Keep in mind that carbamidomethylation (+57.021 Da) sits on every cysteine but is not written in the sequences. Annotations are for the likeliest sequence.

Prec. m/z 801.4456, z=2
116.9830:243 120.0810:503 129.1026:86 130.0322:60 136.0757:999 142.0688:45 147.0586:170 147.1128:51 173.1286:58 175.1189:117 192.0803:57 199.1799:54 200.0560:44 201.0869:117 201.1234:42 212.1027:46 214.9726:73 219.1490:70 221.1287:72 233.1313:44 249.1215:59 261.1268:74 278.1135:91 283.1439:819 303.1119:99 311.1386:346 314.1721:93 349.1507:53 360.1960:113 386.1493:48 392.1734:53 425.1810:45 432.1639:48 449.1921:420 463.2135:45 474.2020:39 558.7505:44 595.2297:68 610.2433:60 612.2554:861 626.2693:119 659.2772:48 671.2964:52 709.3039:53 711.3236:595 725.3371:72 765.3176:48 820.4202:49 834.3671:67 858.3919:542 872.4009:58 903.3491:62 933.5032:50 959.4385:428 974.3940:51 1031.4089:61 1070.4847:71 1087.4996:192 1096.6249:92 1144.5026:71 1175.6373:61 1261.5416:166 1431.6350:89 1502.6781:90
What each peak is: -
Best hit: none found
Neutral mass: 1600.877 Da

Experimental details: Material from Ectocarpus siliculosus was analysed. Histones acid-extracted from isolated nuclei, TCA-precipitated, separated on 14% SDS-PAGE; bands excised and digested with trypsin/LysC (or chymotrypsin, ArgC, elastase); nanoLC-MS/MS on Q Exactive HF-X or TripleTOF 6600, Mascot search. Sample details: strain: Ec32; material: histones from isolated nuclei; extract: acid-extracted histones, SDS-PAGE gel band, protease digest. The digestion used trypsin. Fragment spectra were generated by HCD and measured on Q Exactive HF-X.